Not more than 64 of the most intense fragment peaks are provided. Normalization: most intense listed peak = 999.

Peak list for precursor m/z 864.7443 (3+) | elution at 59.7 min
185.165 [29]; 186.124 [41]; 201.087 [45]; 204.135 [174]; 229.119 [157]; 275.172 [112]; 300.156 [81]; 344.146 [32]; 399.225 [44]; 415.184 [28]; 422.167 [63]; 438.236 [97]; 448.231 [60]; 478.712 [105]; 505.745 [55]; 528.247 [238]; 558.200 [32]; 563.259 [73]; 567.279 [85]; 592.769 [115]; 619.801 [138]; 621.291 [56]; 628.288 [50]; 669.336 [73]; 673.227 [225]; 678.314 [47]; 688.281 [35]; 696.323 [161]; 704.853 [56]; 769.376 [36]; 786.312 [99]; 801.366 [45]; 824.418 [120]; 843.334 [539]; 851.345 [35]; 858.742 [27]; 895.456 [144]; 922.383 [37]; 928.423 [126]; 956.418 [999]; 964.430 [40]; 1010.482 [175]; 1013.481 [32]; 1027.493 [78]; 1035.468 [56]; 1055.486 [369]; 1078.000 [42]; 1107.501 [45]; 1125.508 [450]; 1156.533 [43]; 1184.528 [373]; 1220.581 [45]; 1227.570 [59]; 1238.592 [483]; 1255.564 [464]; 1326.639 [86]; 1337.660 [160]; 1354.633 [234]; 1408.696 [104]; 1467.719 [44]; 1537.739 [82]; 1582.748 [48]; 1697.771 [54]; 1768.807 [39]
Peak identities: 204.135: y2 +GK, 275.172: y3 +A, 438.236: y4 +Y, 567.279: y5 +E, 696.323: y6 +E, 824.418: y7 +K, 895.456: y8 +A, 448.231: y8^2, 1010.482: y9 +D, 505.745: y9^2, 1125.508: y10 +D, 563.259: y10^2, 1238.592: y11 +L, 619.801: y11^2, 1337.660: y12 +V, 669.336: y12^2, 1408.696: y13 +A, 704.853: y13^2, 1537.739: y14 +E, 769.376: y14^2, 558.200: b4, 673.227: b5 +D, 786.312: b6 +L, 843.334: b7 +G, 422.167: b7^2, 956.418: b8 +L, 478.712: b8^2, 1055.486: b9 +V, 528.247: b9^2, 1184.528: b10 +E, 592.769: b10^2, 1255.564: b11 +A, 628.288: b11^2, 1354.633: b12 +V, 1467.719: b13 +L, 1582.748: b14 +D, 1697.771: b15 +D, 1768.807: b16 +A, 1013.481: b18^2 +KE, 1078.000: b19^2 +E, 186.124: y2-H2O, 678.314: y6-H2O, 1107.501: y10-H2O, 1220.581: y11-H2O, 928.423: a8, 1027.493: a9, 1156.533: a10, 1227.570: a11, 1326.639: a12, 858.742: parent-H2O^3, 201.087: int(EA), 229.119: int(DL), 300.156: int(VEA), 344.146: int(LDD), 399.225: int(DLGL), 415.184: int(EDLG)
Proposed sequence: C(+39.99)REEDLGLVEAVLDDAKEEYAGK - medium, 70%
Observed mass: 2591.211 Da

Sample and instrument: Taxon: Arabidopsis thaliana. Experimental condition: material: whole seedlings; time: 11 days old. Protease: trypsin. MS instrument: Orbitrap Fusion Lumos | fragmentation: HCD.